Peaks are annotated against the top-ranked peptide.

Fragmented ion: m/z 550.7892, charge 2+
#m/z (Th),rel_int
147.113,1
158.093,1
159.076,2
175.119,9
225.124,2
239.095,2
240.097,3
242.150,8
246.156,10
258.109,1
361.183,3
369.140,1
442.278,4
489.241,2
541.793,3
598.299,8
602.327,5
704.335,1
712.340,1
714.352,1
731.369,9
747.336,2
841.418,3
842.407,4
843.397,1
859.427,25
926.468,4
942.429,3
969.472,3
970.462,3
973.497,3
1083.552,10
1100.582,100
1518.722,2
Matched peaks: y_1 175.119, y_2 246.156, y_3 361.183, y_4 489.241, y_5 602.327, y_6 731.369, y_7 859.427, b_2 242.150, y_1-NH3 158.093, y_7-H2O 841.418, y_7-NH3 842.407, y_8-H2O 969.472, y_8-NH3 970.462, b_2-NH3 225.124
Match: LQQELQDAR
Estimated probability: 99%
Next best: none
Modifications: none
Elemental formula: C45H77N15O17
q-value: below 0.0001
Species: Mus musculus
Neutral mass: 1099.564 Da

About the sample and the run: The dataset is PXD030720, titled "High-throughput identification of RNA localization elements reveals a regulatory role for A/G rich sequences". The analysed material came from Mus musculus. Conditions of this sample: material: RNA pull-down eluate from differentiated neuronal cell lysate; extract: desthiobiotinylated RNA affinity purification. The sample was digested using trypsin. Mass spectrometer: Q Exactive HF. Peaks come from MaxQuant's processed lists, in which most multiply charged fragments are given as 1+.